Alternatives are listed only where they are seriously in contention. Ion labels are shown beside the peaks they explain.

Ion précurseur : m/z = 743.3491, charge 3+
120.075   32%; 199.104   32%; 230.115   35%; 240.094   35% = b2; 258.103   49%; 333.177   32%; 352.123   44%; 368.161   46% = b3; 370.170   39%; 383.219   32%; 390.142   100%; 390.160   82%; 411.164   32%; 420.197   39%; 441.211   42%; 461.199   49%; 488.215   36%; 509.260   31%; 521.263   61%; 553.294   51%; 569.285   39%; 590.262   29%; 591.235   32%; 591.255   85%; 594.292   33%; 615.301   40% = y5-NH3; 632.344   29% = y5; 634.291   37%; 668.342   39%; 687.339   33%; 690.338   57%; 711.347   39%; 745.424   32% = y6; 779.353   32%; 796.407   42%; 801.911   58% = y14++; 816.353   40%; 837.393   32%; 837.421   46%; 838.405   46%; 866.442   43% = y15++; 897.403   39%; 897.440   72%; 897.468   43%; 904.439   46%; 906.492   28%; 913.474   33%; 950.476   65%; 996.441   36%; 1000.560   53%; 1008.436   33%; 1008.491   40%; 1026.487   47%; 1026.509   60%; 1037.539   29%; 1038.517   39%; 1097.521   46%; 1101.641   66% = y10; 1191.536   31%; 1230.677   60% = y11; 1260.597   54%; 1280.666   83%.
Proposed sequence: (pyro)-QQQEEDEQETAALLEEARK [probable, 90%]
Chemical formula: C91H146N26O39
Precursor mass error: +0.6 ppm
Backbone bonds with an ion: 8 of 18
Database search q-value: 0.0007
Protein match: Splicing factor YJU2 (YJU2, Q9BW85)
Position in protein: 186-204
Organism: Homo sapiens
Order not fixed by the main ion series: Q1-Q2, D6-Q8, T10-L13, E15-K19

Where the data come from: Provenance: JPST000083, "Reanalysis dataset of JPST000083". The origin of the sample is Homo sapiens. Deep proteome profiling of a human induced pluripotent stem cell line by single-shot LC-MS/MS on a two-meter monolithic silica C18 capillary column without prefractionation. there are no experimental groups. Recorded for this sample: strain: 414C2 induced pluripotent stem cell line; material: cells. Digestion protease: trypsin. The spectra were recorded on TripleTOF 5600.